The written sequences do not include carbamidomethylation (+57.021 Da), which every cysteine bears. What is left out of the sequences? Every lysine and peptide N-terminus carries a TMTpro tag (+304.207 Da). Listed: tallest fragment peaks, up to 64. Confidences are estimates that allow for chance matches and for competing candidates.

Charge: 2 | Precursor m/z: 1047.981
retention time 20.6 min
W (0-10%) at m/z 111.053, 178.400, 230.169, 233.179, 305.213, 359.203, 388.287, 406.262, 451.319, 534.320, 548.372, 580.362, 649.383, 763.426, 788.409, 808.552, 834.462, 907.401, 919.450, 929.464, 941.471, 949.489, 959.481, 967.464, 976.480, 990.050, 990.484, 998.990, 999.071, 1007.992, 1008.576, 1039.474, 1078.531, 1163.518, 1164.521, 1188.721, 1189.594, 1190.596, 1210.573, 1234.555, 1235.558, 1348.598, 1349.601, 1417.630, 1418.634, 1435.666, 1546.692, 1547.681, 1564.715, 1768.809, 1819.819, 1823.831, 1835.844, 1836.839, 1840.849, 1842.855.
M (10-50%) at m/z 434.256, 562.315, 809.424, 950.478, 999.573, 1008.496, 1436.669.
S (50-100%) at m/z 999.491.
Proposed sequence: EQPEMEDANS[Phospho]EK, 99%
Modifications: phosphorylation on S10; Elemental formula: C71[13C]14H138N17[15N]4O35PS; Share of listed intensity explained: 30%; Cleavages seen: 9 of 11; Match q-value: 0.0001; Protein's organism: Homo sapiens
Fragment matches: intact tag at 305.213; a1 at 406.262; b1 at 434.256; y1 at 451.319; a2 at 534.320; b2 at 562.315; y2 at 580.362; y3-H3PO4 at 649.383; y4-H3PO4 at 763.426; b4 at 788.409; y5-H3PO4 at 834.462; b5 at 919.450; y6-H3PO4 at 949.489; precursor-H3PO4++ at 998.990; precursor-NH3++ at 1039.474; y7-H3PO4 at 1078.531; b7 at 1163.518; b7 13C at 1164.521; b8 at 1234.555; b8 13C at 1235.558; b9 at 1348.598; b10-H3PO4 at 1417.630; y10-H3PO4 at 1435.666

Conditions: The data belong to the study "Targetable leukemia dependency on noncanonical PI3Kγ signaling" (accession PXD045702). Material from Homo sapiens was analysed. The sample: extract: phosphopeptide enrichment (Fe-NTA). Digestion protease: trypsin. Instrument and fragmentation method: Orbitrap Fusion Lumos, HCD.